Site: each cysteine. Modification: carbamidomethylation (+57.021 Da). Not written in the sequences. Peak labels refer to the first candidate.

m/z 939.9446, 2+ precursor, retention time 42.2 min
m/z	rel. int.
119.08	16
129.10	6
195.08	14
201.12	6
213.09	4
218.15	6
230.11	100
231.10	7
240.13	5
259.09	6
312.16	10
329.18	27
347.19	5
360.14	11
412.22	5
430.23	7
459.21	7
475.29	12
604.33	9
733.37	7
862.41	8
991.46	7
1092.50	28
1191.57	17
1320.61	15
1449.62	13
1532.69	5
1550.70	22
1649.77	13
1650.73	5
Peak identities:
129.10 y1-H2O
201.12 y2-NH3
213.09 b2-NH3
218.15 y2
230.11 b2
231.10 internal-TE
259.09 internal-EE
312.16 b3-NH3
329.18 b3
347.19 y3
360.14 internal-TEE
412.22 b4-H2O
430.23 b4
459.21 internal-VTEE
475.29 y4
604.33 y5
733.37 y6
862.41 y7
991.46 y8
1092.50 y9
1191.57 y10
1320.61 y11
1532.69 b13
1550.70 y13
1649.77 y14
Top candidate: TQVTEEVTEEEEKEAK
Est. probability: 0.99
PTMs: none; Molecular formula: C77H127N19O35; Mass error: +0.2 ppm; Explained intensity: 87%; Bond coverage: 13 of 15; Order not shown by the fragments: T1-Q2, A15-K16

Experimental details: Sample species: Homo sapiens. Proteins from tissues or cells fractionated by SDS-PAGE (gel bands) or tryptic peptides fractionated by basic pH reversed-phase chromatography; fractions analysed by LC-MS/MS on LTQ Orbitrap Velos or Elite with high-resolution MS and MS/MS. Recorded for this sample: clinical group: histologically normal; time: adult; material: spinal cord; extract: SDS-PAGE gel protein fractionation; method: gel fractionation, LTQ Orbitrap Elite; fraction: 04. Fragmentation by HCD.